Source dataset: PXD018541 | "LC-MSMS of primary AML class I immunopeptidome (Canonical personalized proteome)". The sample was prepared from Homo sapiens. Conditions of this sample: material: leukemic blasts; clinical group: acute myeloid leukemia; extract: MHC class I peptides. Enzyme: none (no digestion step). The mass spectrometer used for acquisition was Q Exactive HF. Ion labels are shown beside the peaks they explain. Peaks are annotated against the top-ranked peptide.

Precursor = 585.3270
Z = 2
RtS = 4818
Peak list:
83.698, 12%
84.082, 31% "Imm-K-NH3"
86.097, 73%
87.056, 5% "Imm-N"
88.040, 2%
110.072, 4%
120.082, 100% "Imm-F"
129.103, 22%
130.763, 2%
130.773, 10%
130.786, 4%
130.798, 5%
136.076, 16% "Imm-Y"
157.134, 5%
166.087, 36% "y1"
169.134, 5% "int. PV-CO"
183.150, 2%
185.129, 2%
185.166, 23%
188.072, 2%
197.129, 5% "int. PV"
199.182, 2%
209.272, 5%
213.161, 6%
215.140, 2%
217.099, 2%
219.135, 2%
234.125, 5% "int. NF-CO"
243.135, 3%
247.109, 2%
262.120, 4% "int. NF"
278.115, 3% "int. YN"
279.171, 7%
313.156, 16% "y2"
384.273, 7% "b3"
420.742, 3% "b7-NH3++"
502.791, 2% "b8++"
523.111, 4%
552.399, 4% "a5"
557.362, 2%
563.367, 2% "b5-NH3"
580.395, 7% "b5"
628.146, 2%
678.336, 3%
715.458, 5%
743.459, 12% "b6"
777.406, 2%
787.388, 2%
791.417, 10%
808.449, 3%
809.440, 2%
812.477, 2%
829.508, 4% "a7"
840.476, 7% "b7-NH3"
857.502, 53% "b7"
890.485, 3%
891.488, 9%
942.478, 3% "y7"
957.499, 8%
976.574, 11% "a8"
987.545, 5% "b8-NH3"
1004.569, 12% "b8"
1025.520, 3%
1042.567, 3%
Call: KVRPVYNFF, almost certain, 99%
Modified residues: none
Monoisotopic mass: 1168.6393 Da
Error: +0.1 ppm
Cleavages seen: 6 of 8
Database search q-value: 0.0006